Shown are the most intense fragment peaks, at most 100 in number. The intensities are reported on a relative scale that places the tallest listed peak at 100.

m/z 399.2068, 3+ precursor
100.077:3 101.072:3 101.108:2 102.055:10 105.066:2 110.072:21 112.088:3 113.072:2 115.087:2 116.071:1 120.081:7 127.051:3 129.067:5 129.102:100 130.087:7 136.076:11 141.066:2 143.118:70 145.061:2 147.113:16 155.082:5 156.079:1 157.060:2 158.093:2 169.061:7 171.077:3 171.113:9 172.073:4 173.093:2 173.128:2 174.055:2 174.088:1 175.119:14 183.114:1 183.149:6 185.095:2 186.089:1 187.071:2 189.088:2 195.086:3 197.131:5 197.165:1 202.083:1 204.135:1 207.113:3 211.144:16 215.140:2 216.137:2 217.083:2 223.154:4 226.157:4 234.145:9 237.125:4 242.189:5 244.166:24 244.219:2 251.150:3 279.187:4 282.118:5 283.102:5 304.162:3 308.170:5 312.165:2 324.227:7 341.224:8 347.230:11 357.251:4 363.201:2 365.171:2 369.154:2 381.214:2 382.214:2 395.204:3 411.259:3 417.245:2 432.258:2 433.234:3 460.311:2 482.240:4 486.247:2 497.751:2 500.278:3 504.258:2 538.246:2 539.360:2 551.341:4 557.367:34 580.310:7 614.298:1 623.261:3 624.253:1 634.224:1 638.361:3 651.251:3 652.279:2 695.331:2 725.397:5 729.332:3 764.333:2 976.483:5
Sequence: GIEGNSSGHLPK (prob. 99%)
Mods: none
Elemental formula: C50H82N16O18
Precursor error: -0.6 ppm
Backbone bonds with an ion: 6 of 11
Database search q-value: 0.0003
Neutral mass: 1194.599 Da
Order not shown by the fragments: G1-I2, E3-N5, S7-H9
Assigned peaks: 129.102 = y1-H2O, 143.118 = a2, 244.166 = y2, 110.072 = immonium H, 147.113 = y1, 102.055 = immonium E, 171.113 = b2, 130.087 = y1-NH3, 725.397 = y7, 308.170 = internal-GHL, 282.118 = internal-SGH, 226.157 = y2-H2O, 357.251 = y3, 638.361 = y6, 395.204 = internal-SGHL, 101.108 = immonium K, 363.201 = y7 2+, 369.154 = internal-SSGH

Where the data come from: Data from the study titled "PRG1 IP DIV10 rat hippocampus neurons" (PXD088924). The sample is from Rattus norvegicus. The sample: material: primary hippocampal neurons, immunoprecipitate; time: 10 days in vitro. The protease used was trypsin. The peptides were measured on Q Exactive HF-X. Charge deconvolution was applied to those fragments whose charge was readable.